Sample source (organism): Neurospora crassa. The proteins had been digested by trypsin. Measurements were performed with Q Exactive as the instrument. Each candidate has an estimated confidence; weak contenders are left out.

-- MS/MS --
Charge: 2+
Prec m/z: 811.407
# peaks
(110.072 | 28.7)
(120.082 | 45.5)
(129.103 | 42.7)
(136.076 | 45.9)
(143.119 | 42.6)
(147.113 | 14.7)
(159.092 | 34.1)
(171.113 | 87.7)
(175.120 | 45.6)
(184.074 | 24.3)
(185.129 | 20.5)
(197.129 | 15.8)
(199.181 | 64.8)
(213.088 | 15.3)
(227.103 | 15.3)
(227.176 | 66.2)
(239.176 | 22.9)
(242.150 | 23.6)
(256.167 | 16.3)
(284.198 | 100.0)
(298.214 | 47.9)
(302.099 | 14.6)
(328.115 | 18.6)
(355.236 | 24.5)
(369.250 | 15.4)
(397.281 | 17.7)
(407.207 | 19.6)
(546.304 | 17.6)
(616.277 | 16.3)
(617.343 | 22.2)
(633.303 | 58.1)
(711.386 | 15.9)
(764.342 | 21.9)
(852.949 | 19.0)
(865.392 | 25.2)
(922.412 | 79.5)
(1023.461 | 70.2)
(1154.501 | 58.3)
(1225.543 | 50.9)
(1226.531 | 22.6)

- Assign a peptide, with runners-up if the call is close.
  AVLLAMTGTMPEMTR (near certain)

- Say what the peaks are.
  y(1) (175.120) | y(3) (407.207) | y(5) (633.303) | y(6) (764.342) | y(7) (865.392) | y(8) (922.412) | y(9) (1023.461) | y(10) (1154.501) | y(11) (1225.543) | b(2) (171.113) | b(3) (284.198) | b(4) (397.281) | y(5)-NH3 (616.277) | a(2) (143.119) | internal LA (185.129) | internal LL-CO (199.181) | internal PE (227.103) | internal LL (227.176) | internal LLA (298.214)

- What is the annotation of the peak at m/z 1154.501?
  Peak at m/z 1154.501, assigned y(10): the last 10 residues (MTGTMPEMTR), charge 1+.

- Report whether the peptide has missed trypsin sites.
  No site was missed.

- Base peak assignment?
  It is b(3) at m/z 284.198: the first 3 residues (AVL), charge 1+.